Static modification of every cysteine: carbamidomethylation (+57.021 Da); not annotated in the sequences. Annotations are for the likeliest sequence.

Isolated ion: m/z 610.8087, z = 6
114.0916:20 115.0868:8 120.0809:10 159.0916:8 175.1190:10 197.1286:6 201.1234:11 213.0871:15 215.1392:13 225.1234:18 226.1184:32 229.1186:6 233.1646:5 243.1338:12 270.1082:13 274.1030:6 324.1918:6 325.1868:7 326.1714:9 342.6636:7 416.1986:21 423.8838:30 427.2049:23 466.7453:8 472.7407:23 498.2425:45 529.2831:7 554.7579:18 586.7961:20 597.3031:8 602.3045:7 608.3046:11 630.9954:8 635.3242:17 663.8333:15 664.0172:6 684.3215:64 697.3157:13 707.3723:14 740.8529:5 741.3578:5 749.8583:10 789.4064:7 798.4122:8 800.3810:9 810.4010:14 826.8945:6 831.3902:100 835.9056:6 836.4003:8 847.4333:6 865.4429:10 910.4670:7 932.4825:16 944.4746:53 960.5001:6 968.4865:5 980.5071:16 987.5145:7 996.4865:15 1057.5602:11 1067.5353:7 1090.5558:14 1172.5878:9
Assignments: 175.1190: y1, 427.2049: y3, 498.2425: y4, 684.3215: y5, 342.6636: y5^2, 831.3902: y6, 416.1986: y6^2, 944.4746: y7, 472.7407: y7^2, 1057.5602: y8, 529.2831: y8^2, 1172.5878: y9, 586.7961: y9^2, 635.3242: y10^2, 423.8838: y10^3, 663.8333: y11^2, 749.8583: y13^2, 800.3810: y14^2, 835.9056: y15^2, 243.1338: b2, 608.3046: b5, 910.4670: b15^2, 664.0172: b17^3, 740.8529: y13-H2O^2, 826.8945: y15-H2O^2, 225.1234: b2-H2O, 324.1918: b3-H2O, 114.0916: a1, 215.1392: a2, 201.1234: internal-TV, 213.0871: internal-PD, 226.1184: internal-PQ, 229.1186: internal-VE, 270.1082: internal-DGP, 274.1030: internal-TGD, 325.1868: internal-PQV, 326.1714: internal-PDI, 120.0809: immonium F, 159.0916: immonium W, 741.3578: y13-H2O^2 M+1, 836.4003: y15^2 M+1
What it could be:
#1 [+42.0106]-VTVEHPDKLEEKFPQVAATGDGPDIIFWAHDR (confidence 0.85)
Modified residues: acetylation on the N-terminus; Mass error: +0.8 ppm; Share of listed intensity explained: 76%; Bonds covered: 16 of 31; From protein: Maltose/maltodextrin-binding periplasmic protein (malE, P0AEX9); Protein's organism: Escherichia coli; Neutral mass: 3658.809 Da; Residues whose order the peaks leave open: V1-T2, V3-H5, P6-Q15, V16-A17, G20-D21, H30-D31

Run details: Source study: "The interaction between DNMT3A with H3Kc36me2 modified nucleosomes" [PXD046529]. The sample is from Homo sapiens. Cross-linking mass spectrometry of recombinant DNMT3A1 (residues 1-427) bound to H3Kc36me2-modified nucleosomes, to map the interfaces between the methyltransferase and the nucleosome. All runs come from one cross-linked complex and are repeat injections or replicates, with no condition groups. Recorded for this sample: material: recombinant DNMT3A1 (1-427) in complex with H3Kc36me2 nucleosomes; treatment: EDC/sulfo-NHS cross-linking; extract: gel bands above DNMT3A1 1-427, tryptic digest. Digestion: trypsin. Note that the instrument was Orbitrap Fusion Lumos.